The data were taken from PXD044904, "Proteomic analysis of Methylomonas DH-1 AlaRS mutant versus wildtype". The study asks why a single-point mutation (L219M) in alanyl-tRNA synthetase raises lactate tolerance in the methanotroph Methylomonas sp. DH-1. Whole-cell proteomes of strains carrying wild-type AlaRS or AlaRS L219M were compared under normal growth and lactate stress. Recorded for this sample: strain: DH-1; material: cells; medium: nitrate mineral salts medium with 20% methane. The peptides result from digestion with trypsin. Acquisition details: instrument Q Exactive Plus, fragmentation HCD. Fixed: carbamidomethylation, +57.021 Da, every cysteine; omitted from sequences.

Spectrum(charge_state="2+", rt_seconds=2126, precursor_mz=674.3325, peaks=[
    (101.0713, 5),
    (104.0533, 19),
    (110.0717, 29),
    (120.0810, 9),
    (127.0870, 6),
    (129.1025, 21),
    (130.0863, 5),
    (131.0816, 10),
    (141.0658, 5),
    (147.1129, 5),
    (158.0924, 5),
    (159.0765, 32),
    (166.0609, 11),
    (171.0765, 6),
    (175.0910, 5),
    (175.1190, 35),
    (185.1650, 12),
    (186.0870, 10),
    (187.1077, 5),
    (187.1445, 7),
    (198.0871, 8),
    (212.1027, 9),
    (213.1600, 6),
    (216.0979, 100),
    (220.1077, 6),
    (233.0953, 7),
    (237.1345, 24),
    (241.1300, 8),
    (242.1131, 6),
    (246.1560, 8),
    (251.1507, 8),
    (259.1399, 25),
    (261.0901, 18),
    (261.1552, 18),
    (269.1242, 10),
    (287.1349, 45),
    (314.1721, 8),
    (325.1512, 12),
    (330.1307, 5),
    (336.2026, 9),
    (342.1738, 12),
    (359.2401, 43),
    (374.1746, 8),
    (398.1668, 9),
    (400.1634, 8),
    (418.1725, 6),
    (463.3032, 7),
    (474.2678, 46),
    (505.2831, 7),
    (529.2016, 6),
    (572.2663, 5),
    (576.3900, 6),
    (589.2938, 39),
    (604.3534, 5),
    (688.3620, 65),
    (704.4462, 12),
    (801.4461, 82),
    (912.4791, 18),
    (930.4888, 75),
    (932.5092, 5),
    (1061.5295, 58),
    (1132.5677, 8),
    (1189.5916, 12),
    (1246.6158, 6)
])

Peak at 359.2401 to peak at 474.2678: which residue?
gap=115.0277; residue=aspartate (D); residue mass=115.0269

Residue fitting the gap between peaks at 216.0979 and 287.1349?
Gap 71.0370: alanine (A), residue mass 71.0371.

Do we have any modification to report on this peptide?
No, none to report.

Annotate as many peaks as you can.
175.1190 y1 | 246.1560 y2 | 359.2401 y3 | 474.2678 y4 | 589.2938 y5 | 688.3620 y6 | 801.4461 y7 | 930.4888 y8 | 1061.5295 y9 | 1132.5677 y10 | 1189.5916 y11 | 1246.6158 y12 | 159.0765 b2 | 216.0979 b3 | 287.1349 b4 | 418.1725 b5 | 158.0924 y1-NH3 | 572.2663 y5-NH3 | 912.4791 y8-H2O | 141.0658 b2-H2O | 198.0871 b3-H2O | 269.1242 b4-H2O | 400.1634 b5-H2O | 131.0816 a2 | 259.1399 a4 | 185.1650 LV-CO internal | 186.0870 GGA internal | 213.1600 LV internal | 233.0953 ME-CO internal | 261.0901 ME internal | 330.1307 VDD internal | 374.1746 MEL internal | 104.0533 imm M

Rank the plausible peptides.
1. TGGAMELVDDLAR	high, 99%

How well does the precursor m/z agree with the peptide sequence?
Referenced to the computed m/z of 674.3323, the error is +0.3 ppm.